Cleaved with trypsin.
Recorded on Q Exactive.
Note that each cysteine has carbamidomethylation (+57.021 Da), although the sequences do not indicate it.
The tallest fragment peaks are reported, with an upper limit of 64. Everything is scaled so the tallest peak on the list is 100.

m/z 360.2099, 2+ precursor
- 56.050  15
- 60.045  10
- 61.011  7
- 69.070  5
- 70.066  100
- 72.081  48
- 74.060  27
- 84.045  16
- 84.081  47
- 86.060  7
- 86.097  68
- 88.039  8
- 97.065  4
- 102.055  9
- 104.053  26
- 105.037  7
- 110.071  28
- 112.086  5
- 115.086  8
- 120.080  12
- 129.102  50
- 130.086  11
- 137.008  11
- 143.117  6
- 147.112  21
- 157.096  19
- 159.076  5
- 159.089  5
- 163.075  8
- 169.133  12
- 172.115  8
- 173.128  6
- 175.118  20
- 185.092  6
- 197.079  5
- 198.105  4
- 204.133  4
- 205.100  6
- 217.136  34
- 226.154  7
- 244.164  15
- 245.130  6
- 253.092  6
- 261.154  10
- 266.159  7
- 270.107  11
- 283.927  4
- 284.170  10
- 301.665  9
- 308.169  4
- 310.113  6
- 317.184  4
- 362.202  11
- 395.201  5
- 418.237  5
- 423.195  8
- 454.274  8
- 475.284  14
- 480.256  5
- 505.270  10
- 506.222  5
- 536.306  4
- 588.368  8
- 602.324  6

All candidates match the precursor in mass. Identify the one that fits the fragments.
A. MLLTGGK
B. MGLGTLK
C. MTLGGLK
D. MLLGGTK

Candidate A.

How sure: 99%
Assigned peaks: 147.11 [y1+]; 204.13 [y2+]; 261.15 [y3+]; 362.20 [y4+]; 475.28 [y5+]; 588.37 [y6+]; 245.13 [b2+]; 129.10 [y1-H2O+]; 130.09 [y1-NH3+]; 217.14 [a2+]; 74.06 [Imm-T]; 84.08 [Imm-K-NH3]; 86.10 [Imm-L/I]; 104.05 [Imm-M]